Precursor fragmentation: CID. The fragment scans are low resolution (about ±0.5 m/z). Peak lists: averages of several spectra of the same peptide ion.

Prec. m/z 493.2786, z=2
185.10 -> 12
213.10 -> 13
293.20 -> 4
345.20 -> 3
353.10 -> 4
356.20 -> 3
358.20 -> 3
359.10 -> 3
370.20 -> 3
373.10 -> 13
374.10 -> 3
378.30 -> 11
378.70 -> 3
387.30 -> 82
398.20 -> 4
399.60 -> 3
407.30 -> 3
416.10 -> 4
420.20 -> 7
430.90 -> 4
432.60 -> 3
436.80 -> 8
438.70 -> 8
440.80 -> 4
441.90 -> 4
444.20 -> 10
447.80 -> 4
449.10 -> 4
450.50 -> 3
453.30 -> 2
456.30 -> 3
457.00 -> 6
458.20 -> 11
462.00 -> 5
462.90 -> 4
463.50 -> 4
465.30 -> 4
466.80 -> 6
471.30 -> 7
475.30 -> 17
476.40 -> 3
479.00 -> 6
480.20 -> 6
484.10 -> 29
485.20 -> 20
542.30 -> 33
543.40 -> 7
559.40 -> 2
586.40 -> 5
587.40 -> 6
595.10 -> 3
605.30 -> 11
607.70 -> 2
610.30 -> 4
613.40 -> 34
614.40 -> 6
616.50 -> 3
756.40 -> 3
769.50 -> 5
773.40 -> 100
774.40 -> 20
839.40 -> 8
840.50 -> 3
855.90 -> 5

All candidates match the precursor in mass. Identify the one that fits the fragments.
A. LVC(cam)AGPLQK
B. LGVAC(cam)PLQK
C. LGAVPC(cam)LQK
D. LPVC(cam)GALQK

Candidate A. How many b and y ions does each candidate match? 10 for A, 4 for B, 4 for C and 2 for D.

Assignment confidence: 99%
What each peak is: 185.10 a2; 213.10 b2; 345.20 a3; 370.20 y3-H2O; 373.10 b3; 374.10 b3 isotope; 387.30 y7++; 436.80 y8++; 444.20 b4; 484.10 prec-H2O++; 542.30 y5; 543.40 y5 isotope; 613.40 y6; 614.40 y6 isotope; 773.40 y7; 774.40 y7 isotope; 839.40 b8; 840.50 b8 isotope